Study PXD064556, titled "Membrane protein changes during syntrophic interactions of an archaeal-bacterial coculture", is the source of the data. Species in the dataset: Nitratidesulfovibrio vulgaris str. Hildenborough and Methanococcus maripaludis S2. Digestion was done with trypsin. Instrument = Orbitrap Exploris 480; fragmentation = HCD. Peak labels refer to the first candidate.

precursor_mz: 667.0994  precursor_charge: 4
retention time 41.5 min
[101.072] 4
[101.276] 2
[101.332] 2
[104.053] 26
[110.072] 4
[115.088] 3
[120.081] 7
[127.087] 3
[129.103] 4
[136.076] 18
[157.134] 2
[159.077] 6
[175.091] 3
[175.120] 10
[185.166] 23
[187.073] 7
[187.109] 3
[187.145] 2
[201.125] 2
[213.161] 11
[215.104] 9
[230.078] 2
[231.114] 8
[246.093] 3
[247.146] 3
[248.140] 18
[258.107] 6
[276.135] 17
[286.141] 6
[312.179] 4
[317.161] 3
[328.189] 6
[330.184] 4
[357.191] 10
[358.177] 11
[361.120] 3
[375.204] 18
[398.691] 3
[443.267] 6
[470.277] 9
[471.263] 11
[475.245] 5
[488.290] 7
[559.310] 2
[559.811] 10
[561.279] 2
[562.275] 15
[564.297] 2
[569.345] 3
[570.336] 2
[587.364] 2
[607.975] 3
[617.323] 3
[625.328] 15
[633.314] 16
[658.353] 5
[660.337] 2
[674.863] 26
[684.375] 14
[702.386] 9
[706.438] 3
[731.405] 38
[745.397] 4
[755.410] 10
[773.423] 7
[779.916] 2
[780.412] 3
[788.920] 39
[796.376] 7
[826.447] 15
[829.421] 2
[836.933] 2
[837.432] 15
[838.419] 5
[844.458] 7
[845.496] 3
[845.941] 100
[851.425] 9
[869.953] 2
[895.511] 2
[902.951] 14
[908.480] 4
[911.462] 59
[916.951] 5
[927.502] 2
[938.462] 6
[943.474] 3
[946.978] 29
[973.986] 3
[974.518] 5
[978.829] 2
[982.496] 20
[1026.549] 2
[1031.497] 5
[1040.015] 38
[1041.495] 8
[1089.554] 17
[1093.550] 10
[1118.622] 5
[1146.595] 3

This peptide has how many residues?
Peptide length = 23 residues.

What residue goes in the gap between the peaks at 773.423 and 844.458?
Subtraction gives 71.035, which matches the residue mass of alanine (A) (71.037).

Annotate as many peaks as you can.
101.072 a1
104.053 imm. M
110.072 imm. H
120.081 imm. F
136.076 imm. Y
159.077 int AS
175.120 y1
185.166 int VI-CO
187.073 int DA
187.109 int VD-CO
201.125 int SL
213.161 int VI
215.104 int VD
230.078 int ND
246.093 int MN
247.146 int FV
248.140 a2
276.135 b2
286.141 int VDA
312.179 y2
317.161 y5^2
328.189 int IVD
357.191 b3-H2O
358.177 b3-NH3
361.120 int MND
375.204 b3
398.691 y6^2
470.277 b4-H2O
471.263 b4-NH3
475.245 y3
488.290 b4
562.275 y4
564.297 y14^3
569.345 b5-H2O
570.336 b5-NH3
587.364 b5
607.975 y15^3
625.328 y10^2
633.314 y5
674.863 y11^2
684.375 b6-H2O
702.386 b6
731.405 y12^2
755.410 b7-H2O
773.423 b7
779.916 y13-H2O^2
780.412 y13-NH3^2
788.920 y13^2
796.376 y6
826.447 b8-H2O
836.933 y14-H2O^2
837.432 y14-NH3^2
844.458 b8
845.941 y14^2
869.953 b16-H2O^2
902.951 y15-NH3^2
911.462 y15^2
938.462 y16-NH3^2
946.978 y16^2
973.986 y17-NH3^2
982.496 y17^2
1031.497 y18-NH3^2
1040.015 y18^2
1089.554 b10
1093.550 y9

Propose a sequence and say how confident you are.
QFVIVDAAMNDLVRPSLYASYHR
Confidence: 99%

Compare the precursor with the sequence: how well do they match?
The calculated m/z equals 667.0943; accordingly, the error equals +7.6 ppm.

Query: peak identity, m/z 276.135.
The ion at m/z 276.135 is b2, corresponding to the first 2 residues (QF), charge 1+.

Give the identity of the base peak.
The peak at m/z 845.941 is y14^2: the last 14 residues (NDLVRPSLYASYHR), charge 2+.